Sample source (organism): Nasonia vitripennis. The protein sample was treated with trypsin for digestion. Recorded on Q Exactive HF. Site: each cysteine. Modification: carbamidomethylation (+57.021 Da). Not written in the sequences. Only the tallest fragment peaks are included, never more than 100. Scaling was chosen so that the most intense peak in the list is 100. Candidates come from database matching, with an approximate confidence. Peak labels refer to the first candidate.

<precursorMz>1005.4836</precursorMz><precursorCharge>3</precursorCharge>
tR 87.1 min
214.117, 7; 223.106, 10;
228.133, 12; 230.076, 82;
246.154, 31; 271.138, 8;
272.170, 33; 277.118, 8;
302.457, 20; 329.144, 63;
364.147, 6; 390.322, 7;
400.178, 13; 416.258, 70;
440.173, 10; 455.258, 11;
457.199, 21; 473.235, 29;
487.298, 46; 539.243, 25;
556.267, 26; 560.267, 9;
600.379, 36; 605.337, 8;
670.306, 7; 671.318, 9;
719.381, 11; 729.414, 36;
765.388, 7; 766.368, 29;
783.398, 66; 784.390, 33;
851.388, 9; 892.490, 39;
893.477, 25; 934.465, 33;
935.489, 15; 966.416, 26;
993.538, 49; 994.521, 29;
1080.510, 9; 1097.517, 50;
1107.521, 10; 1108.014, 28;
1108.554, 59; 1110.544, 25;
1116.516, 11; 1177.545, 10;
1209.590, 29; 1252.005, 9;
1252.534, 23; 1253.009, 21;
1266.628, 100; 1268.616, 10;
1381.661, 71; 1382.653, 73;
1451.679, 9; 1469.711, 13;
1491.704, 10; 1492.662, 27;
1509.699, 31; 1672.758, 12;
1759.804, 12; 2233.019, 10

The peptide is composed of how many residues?
28 residues in total.

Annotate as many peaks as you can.
246.154: y2 +AR; 416.258: y4 +GL; 487.298: y5 +A; 600.379: y6 +L; 729.414: y7 +E; 892.490: y8 +Y; 993.538: y9 +T; 1108.554: y10 +D; 1209.590: y11 +T; 1266.628: y12 +G; 1381.661: y13 +D; 1509.699: y14 +Q; 1672.758: y15 +Y; 1759.804: y16 +S; 1116.516: y20(2+); 230.076: b2 +DN; 329.144: b3 +V; 400.178: b4 +A; 457.199: b5 +G; 556.267: b6 +V; 670.306: b7 +N; 783.398: b8 +L; 1491.704: y14-H2O; 1492.662: y14-NH3; 1107.521: y20-H2O(2+); 1108.014: y20-NH3(2+); 440.173: b5-NH3; 539.243: b6-NH3; 765.388: b8-H2O; 766.368: b8-NH3; 214.117: int. NV; 228.133: int. NL; 271.138: int. GVN; 277.118: int. FE; 364.147: int. FES; 473.235: int. PVFE; 560.267: int. PVFES; 1382.653: y13 iso1

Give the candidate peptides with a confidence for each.
DNVAGVNLPVFESYQDGTDTYELAGLAR [99%]